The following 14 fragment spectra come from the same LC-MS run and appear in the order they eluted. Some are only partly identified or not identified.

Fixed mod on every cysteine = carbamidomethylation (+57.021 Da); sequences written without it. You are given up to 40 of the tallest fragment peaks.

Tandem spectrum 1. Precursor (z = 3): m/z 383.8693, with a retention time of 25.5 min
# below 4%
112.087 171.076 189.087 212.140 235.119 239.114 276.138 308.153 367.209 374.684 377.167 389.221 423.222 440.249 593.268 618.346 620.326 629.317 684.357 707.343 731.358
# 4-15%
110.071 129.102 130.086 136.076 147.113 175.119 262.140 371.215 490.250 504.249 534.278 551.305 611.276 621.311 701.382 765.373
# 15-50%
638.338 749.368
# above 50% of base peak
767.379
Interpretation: no peptide assigned

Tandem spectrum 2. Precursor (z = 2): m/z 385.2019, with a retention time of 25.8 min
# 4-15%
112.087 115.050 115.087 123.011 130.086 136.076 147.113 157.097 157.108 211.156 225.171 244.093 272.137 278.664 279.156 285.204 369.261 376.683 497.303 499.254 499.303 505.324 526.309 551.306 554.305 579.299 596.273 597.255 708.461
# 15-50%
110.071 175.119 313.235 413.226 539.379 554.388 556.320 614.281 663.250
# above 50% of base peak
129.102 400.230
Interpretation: GGEITHR (tentative)
Labelled peaks: {"y1": 175.119, "Imm-H": 110.071, "y3": 413.226, "y1-H2O": 157.108, "y4": 526.309, "Imm-R-NH3": 112.087, "b3": 244.093, "b2": 115.050}

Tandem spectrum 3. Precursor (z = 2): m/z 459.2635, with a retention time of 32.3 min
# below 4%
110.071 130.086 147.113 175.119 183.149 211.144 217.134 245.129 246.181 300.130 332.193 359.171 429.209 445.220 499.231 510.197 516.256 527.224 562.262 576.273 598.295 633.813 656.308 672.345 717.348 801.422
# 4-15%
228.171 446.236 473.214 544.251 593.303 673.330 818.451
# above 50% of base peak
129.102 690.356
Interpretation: VKPFNNAK (confident)
Elemental formula: C42H68N12O11 | Matched intensity: 90% | Bonds covered: 6 of 7
Labelled peaks: {"y6": 690.356, "y1-H2O": 129.102, "y5": 593.303, "y4": 446.236, "y6-NH3": 673.330, "internal PFNNA": 544.251, "y7": 818.451, "b2": 228.171, "internal PFNN": 473.214, "internal PFN": 359.171, "y4-NH3": 429.209, "y3": 332.193, "internal PF-CO": 217.134, "y1": 147.113, "y7-NH3": 801.422, "internal PF": 245.129, "y5-NH3": 576.273, "internal NNA": 300.130, "b2-NH3": 211.144, "y1-NH3": 130.086}

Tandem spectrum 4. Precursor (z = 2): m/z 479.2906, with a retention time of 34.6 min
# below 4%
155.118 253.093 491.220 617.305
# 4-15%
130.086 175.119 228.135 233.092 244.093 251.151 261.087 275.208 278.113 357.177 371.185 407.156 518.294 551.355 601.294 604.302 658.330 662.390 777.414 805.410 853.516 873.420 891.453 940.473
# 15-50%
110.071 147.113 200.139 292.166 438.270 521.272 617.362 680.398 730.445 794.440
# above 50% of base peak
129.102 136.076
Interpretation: NIIVENKK (fairly confident)
Elemental formula: C42H76N12O13 | Matched intensity: 38% | Bonds covered: 5 of 7
Labelled peaks: {"y1-H2O": 129.102, "b7-NH3": 794.440, "y6": 730.445, "a2": 200.139, "y1": 147.113, "y5": 617.362, "y1-NH3": 130.086, "y2": 275.208, "b2": 228.135, "y4": 518.294}

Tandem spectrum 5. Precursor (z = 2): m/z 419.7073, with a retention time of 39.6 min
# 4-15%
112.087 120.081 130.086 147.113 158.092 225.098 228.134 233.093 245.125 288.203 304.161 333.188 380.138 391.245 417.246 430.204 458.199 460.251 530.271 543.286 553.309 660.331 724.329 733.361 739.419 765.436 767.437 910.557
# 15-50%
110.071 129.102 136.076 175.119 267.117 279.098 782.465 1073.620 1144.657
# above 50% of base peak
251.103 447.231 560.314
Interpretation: DYINASR (fairly confident)
Elemental formula: C35H55N11O13 | Matched intensity: 58% | Bonds covered: 4 of 6
Labelled peaks: {"y5": 560.314, "a2": 251.103, "y4": 447.231, "y1": 175.119, "Imm-Y": 136.076, "b2": 279.098, "y3": 333.188, "y4-NH3": 430.204, "y1-NH3": 158.092, "y2-NH3": 245.125, "y5-NH3": 543.286, "Imm-R-NH3": 112.087, "internal IN": 228.134}

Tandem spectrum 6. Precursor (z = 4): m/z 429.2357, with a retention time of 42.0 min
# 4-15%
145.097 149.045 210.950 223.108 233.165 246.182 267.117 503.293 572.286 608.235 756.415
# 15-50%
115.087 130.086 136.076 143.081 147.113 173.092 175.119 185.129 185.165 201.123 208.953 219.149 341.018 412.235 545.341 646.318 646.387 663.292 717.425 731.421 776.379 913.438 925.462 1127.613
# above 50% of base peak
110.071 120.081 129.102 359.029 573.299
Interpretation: VFPDKPVTEKPAETR (tentative)
Labelled peaks: {"Imm-F": 120.081, "y5": 573.299, "y1": 175.119, "y10": 1127.613, "a2": 219.149}

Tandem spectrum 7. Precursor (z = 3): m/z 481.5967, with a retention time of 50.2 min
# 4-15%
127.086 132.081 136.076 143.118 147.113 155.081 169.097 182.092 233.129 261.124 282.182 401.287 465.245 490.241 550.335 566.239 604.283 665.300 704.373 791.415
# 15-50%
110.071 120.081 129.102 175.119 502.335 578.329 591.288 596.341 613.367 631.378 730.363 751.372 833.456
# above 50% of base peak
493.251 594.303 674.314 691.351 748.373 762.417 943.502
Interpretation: EGKPAIVGPTFGNR (fairly confident)
Elemental formula: C64H103N19O19 | Matched intensity: 54% | Bonds covered: 6 of 13
Labelled peaks: {"y9-NH3": 943.502, "y6": 691.351, "y7": 748.373, "y5": 594.303, "y4": 493.251, "Imm-F": 120.081, "b6-H2O": 578.329, "y1": 175.119, "b6": 596.341, "y7-H2O": 730.363, "internal GP": 155.081, "b5-H2O": 465.245, "b5-H2O 2+": 233.129, "internal GP-CO": 127.086, "internal PAI": 282.182, "internal PA": 169.097}

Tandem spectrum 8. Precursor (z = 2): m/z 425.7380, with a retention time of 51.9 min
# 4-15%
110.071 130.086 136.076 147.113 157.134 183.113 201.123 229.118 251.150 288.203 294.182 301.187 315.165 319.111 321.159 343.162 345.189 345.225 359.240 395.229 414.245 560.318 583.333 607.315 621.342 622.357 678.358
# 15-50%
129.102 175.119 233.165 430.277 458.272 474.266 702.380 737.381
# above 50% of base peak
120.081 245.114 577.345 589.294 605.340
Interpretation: LDNLTFK (fairly confident)
Elemental formula: C39H63N9O12 | Matched intensity: 27% | Bonds covered: 6 of 6
Labelled peaks: {"Imm-F": 120.081, "y6": 737.381, "y1-H2O": 129.102, "y1": 147.113, "y5": 622.357, "y3": 395.229, "y2": 294.182, "a2": 201.123, "y1-NH3": 130.086, "a3": 315.165, "b2": 229.118, "b3": 343.162}

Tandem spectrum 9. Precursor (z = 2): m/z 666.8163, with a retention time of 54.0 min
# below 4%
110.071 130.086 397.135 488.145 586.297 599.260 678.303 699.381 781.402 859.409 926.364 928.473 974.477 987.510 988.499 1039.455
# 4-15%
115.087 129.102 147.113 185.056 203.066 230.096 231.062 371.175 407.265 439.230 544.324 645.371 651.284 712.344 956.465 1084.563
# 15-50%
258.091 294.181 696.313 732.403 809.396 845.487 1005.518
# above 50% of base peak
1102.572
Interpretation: GTRTDTM(ox)M(ox)LFK (tentative)
Labelled peaks: {"y2": 294.181, "y1": 147.113, "y1-H2O": 129.102, "y3": 407.265, "y1-NH3": 130.086, "b8": 926.364, "b9": 1039.455}

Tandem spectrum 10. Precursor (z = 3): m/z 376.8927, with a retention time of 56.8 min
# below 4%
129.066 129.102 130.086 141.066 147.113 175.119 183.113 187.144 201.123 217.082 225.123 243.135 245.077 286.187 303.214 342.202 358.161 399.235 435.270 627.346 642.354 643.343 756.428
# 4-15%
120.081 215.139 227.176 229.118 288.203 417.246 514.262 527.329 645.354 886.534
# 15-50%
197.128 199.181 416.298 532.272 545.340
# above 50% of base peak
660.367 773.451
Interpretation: ELLLDEIRK (confident)
Elemental formula: C50H89N13O16 | Matched intensity: 79% | Bonds covered: 7 of 8
Labelled peaks: {"y5": 660.367, "y6": 773.451, "y4": 545.340, "internal LL-CO": 199.181, "y3": 416.298, "y4-H2O": 527.329, "a2": 215.139, "y7": 886.534, "internal LL": 227.176, "internal LD": 229.118, "internal DEIR": 514.262, "y2": 303.214, "y5-NH3": 643.343, "y5-H2O": 642.354, "b2-H2O": 225.123, "internal LD-CO": 201.123, "internal DE": 245.077, "y1": 147.113, "internal DE-CO": 217.082, "internal EIR": 399.235, "b2": 243.135, "y6-NH3": 756.428, "y1-NH3": 130.086, "y1-H2O": 129.102, "internal LLD": 342.202, "y2-NH3": 286.187, "internal LDE": 358.161}

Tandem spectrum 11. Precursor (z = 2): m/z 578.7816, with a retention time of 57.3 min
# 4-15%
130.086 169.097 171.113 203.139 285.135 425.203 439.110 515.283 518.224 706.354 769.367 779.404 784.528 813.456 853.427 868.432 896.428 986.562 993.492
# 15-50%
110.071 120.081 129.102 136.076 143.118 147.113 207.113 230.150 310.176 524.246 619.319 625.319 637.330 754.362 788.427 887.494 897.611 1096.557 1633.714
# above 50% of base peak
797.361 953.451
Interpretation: YGMEISLDTK (tentative)
Labelled peaks: {"y1-H2O": 129.102, "Imm-Y": 136.076, "y1": 147.113, "y2-H2O": 230.150, "y9": 993.492, "y1-NH3": 130.086}

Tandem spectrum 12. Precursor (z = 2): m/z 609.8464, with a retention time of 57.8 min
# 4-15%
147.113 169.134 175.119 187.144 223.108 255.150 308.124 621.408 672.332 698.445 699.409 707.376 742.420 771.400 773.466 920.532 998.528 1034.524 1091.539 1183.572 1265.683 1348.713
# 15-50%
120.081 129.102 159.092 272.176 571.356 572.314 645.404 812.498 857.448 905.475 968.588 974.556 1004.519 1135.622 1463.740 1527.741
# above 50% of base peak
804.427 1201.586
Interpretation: SYGVIQPISVR (fairly confident)
Elemental formula: C55H91N15O16 | Matched intensity: 13% | Bonds covered: 6 of 10
Labelled peaks: {"y7": 812.498, "y9": 968.588, "y5": 571.356, "a2": 223.108, "y1": 175.119, "b3": 308.124, "y6": 699.409}
Apparently also in the isolation window: WLGGM(ox)MTNFQTIQKR/3 at m/z 609.64, with y5 645.404, y6 773.466, y7 920.532, y9 1135.622, y13 1527.741

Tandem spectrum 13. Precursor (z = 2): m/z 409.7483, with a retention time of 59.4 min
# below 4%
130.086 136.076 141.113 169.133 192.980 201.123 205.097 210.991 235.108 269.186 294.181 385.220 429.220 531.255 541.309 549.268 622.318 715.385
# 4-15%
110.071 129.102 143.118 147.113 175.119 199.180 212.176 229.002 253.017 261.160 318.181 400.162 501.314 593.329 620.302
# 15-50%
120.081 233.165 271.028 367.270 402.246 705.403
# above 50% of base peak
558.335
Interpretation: LFGVGLGR (fairly confident); or IFGVGLGR (doubtful)
The I/L forms fit the peaks equally well.
Elemental formula: C38H63N11O9 | Matched intensity: 63% | Bonds covered: 5 of 7
Labelled peaks for the first candidate: {"y6": 558.335, "y7": 705.403, "Imm-F": 120.081, "a2": 233.165, "y4": 402.246, "y1": 175.119, "y5": 501.314, "b2": 261.160, "b3": 318.181, "y6-NH3": 541.309, "internal FG": 205.097, "y4-NH3": 385.220}

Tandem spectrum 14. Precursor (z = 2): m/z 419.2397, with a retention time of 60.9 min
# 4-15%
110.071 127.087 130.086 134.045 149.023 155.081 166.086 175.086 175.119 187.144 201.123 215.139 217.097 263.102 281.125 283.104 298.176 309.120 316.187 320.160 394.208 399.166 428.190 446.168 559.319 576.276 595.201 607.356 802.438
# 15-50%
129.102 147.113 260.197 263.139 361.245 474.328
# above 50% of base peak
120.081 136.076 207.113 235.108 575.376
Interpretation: DFTLTLK (fairly confident)
Elemental formula: C39H64N8O12 | Matched intensity: 54% | Bonds covered: 5 of 6
Labelled peaks: {"Imm-F": 120.081, "a2": 235.108, "y5": 575.376, "y1": 147.113, "y1-H2O": 129.102, "y3": 361.245, "y4": 474.328, "y2": 260.197, "internal TL": 215.139, "internal TLT-H2O": 298.176, "y1-NH3": 130.086, "internal TL-CO": 187.144, "internal TLT": 316.187, "b2": 263.102}

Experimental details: Proteins were subjected to digestion with trypsin. These spectra were measured on Orbitrap Exploris 480.